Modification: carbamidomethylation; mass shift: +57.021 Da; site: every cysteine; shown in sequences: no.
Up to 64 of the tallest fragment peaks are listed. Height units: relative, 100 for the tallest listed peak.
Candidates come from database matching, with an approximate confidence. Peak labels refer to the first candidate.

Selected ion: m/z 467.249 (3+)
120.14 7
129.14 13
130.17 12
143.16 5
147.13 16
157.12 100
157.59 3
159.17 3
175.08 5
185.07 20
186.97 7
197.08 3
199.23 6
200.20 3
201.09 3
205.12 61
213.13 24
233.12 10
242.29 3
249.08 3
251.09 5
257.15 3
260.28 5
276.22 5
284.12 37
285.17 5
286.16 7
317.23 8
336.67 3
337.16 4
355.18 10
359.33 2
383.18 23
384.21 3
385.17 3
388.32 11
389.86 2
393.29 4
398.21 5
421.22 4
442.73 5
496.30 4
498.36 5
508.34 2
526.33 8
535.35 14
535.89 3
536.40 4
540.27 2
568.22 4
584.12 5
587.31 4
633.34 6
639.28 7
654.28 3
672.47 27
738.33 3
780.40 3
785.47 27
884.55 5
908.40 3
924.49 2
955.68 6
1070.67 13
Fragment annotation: 147.13 (y1 +K) | 260.28 (y2 +L) | 317.23 (y3 +G) | 159.17 (y3++) | 388.32 (y4 +A) | 535.35 (y5 +F) | 672.47 (y6 +H) | 336.67 (y6++) | 785.47 (y7 +I) | 393.29 (y7++) | 884.55 (y8 +V) | 442.73 (y8++) | 955.68 (y9 +A) | 1070.67 (y10 +D) | 535.89 (y10++) | 233.12 (b2 +TM) | 129.14 (y1-H2O) | 205.12 (a2) | 120.14 (immonium F)
Ranking: {"TMPDAVIHFAGLK": 0.99}
Mods: none; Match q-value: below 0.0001; From protein: UDP-glucose 4-epimerase (AB1Y20_008199, A0AB34IWI2); Taxon: Prymnesium parvum; Observed mass: 1398.725 Da; Stretches of unproven order: T1-M2

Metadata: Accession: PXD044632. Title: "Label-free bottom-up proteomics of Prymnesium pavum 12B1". The sample was taken from Prymnesium parvum. Recorded for this sample: strain: 12B1; material: lyophilized cell pellet; extract: tryptic peptides (urea/SDS lysate). The proteins had been digested by trypsin. Fragment spectra were generated by HCD and measured on Orbitrap Fusion. The fragment scans are low resolution (about ±0.5 m/z).